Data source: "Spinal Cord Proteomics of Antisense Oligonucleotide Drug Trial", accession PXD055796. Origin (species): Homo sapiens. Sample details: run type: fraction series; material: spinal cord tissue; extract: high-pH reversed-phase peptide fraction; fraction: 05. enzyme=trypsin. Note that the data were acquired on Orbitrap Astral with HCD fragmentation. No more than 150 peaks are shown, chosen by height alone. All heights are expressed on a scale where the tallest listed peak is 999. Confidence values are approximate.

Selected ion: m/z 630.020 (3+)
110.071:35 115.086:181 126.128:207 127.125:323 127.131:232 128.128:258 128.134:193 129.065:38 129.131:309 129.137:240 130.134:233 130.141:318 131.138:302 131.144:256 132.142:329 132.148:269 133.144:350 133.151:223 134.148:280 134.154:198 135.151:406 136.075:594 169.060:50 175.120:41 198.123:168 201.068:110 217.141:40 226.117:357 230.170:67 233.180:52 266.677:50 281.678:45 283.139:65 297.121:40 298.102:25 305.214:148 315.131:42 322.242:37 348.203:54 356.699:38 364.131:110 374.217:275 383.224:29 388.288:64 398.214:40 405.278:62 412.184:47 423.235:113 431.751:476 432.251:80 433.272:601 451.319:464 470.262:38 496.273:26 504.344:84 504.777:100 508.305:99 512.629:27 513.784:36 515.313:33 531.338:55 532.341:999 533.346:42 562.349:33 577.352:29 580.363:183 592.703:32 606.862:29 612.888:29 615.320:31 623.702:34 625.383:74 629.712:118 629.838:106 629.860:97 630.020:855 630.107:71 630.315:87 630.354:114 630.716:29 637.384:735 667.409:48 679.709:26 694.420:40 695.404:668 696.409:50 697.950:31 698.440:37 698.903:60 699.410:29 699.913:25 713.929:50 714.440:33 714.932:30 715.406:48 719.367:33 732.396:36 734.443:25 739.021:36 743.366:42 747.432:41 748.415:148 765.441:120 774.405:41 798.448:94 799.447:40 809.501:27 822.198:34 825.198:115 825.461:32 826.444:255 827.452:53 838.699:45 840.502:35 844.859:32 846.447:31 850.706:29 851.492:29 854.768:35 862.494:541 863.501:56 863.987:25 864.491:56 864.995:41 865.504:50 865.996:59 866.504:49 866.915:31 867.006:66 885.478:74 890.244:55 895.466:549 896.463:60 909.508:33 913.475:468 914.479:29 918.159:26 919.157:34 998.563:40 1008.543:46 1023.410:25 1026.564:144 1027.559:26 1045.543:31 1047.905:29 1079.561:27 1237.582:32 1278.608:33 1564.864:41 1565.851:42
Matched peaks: 126.128 [reporter] | 127.125 [reporter] | 127.131 [reporter] | 128.128 [reporter] | 128.134 [reporter] | 129.131 [reporter] | 129.137 [reporter] | 130.134 [reporter] | 130.141 [reporter] | 131.138 [reporter] | 131.144 [reporter] | 132.142 [reporter] | 132.148 [reporter] | 133.144 [reporter] | 133.151 [reporter] | 134.148 [reporter] | 134.154 [reporter] | 135.151 [reporter] | 136.075 [immonium Y] | 198.123 [internal-PQ-CO] | 226.117 [internal-PQ] | 281.678 [y(2)-H2O²⁺] | 283.139 [internal-PQG] | 297.121 [internal-QGE-H2O] | 305.214 [intact tag] | 315.131 [internal-QGE] | 374.217 [y(4)-H2O²⁺] | 383.224 [y(4)²⁺] | 405.278 [a(1)] | 412.184 [internal-PQGE] | 423.235 [y(5)-NH3²⁺] | 431.751 [y(5)²⁺] | 432.251 [y(5)²⁺ M+1] | 433.272 [b(1)] | 451.319 [y(1)] | 504.344 [a(2)] | 515.313 [b(2)-NH3] | 532.341 [b(2)] | 533.346 [b(2) M+1] | 562.349 [y(2)-H2O] | 580.363 [y(2)] | 630.020 [precursor³⁺] | 630.354 [precursor³⁺ M+1] | 637.384 [y(3)] | 667.409 [a(3)] | 695.404 [b(3)] | 696.409 [b(3) M+1] | 747.432 [y(4)-H2O] | 748.415 [y(4)-NH3] | 765.441 [y(4)] | 798.448 [a(4)] | 799.447 [a(4) M+1] | 826.444 [b(4)] | 827.452 [b(4) M+1] | 862.494 [y(5)] | 863.501 [y(5) M+1] | 885.478 [a(5)] | 895.466 [b(5)-H2O] | 896.463 [b(5)-H2O M+1] | 913.475 [b(5)] | 914.479 [b(5) M+1] | 998.563 [a(6)] | 1008.543 [b(6)-H2O] | 1026.564 [b(6)] | 1027.559 [b(6) M+1]
Match: (+304.21)-QVYMSLPQGEK(+304.21)
Conf.: 99%
Runners-up: -
Modifications: a TMTpro tag on the N-terminus and a TMTpro tag on K11 | Elemental formula: C72[13C]14H140N16[15N]4O24S | Matched intensity: 79% | Bond coverage: 10 of 10 | From protein: Glutamine synthetase (GLUL, P15104) | Location: 15-25 | Measured neutral mass: 1887.038 Da